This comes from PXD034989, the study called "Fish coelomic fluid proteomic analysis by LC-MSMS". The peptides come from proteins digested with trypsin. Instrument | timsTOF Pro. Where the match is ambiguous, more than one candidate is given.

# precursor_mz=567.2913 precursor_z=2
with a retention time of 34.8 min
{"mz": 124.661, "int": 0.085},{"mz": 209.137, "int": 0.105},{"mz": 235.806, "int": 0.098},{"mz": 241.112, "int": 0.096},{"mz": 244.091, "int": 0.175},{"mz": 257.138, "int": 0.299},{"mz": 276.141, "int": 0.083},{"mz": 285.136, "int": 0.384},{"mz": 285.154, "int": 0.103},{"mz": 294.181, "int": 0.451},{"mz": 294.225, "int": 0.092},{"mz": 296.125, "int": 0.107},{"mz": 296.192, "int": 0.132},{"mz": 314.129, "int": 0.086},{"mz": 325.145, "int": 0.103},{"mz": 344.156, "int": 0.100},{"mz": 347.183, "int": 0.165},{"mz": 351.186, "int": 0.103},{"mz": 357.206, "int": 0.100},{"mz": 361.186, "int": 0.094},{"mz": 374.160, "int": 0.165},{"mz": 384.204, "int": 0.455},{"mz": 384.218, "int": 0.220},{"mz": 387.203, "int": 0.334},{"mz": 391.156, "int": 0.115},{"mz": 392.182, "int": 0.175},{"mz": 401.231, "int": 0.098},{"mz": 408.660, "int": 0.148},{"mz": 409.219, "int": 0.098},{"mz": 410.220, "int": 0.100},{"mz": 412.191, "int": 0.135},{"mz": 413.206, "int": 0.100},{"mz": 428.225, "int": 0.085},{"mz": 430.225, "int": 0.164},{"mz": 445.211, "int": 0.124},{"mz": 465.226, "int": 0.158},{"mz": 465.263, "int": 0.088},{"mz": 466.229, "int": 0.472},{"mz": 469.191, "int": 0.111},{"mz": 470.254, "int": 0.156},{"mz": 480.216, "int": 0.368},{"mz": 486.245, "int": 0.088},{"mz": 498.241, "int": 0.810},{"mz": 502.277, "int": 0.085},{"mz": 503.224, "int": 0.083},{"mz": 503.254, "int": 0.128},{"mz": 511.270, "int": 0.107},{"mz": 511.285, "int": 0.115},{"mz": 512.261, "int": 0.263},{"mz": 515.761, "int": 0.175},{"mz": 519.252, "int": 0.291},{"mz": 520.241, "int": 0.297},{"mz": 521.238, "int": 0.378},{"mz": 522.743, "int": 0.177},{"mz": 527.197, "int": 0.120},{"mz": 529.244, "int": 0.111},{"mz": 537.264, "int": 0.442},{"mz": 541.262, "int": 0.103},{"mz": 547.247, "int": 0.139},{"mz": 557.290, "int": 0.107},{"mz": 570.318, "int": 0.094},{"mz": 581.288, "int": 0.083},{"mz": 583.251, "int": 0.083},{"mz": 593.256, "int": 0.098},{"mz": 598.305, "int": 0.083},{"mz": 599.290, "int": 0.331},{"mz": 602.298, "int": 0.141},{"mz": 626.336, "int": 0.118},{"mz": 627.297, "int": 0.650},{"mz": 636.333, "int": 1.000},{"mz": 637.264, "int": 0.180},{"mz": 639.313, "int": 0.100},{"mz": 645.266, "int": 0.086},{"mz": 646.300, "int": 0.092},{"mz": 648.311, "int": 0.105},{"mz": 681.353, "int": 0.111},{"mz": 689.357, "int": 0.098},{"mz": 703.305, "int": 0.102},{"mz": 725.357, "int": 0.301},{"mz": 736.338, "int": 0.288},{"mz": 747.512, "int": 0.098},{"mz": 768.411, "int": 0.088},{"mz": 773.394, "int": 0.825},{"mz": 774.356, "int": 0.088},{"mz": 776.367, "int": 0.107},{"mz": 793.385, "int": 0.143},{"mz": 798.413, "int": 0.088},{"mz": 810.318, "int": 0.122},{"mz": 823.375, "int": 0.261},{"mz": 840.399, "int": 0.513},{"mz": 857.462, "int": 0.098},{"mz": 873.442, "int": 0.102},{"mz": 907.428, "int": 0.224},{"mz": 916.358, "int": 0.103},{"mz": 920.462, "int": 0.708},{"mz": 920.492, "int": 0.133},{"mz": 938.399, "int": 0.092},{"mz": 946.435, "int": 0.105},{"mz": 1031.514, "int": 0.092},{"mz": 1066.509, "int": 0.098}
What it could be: {"NVFHVQDFK": "98%"}
PTMs: none; Intensity explained: 41%; Backbone bonds with an ion: 5 of 8; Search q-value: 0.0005; Measured neutral mass: 1132.568 Da; Order not fixed by the main ion series: N1-V2, Q6-D7, F8-K9
Peak annotations: 294.181: y2 | 537.264: y4 | 636.333: y5 | 773.394: y6 | 387.203: y6^2 | 920.462: y7 | 361.186: b3 | 498.241: b4 | 840.399: b7 | 392.182: y3-NH3 | 519.252: y4-H2O | 520.241: y4-NH3 | 344.156: b3-NH3 | 241.112: b4-NH3^2 | 823.375: b7-NH3 | 412.191: b7-NH3^2 | 470.254: a4 | 384.204: VFH internal | 480.216: HVQD internal | 512.261: FHVQ internal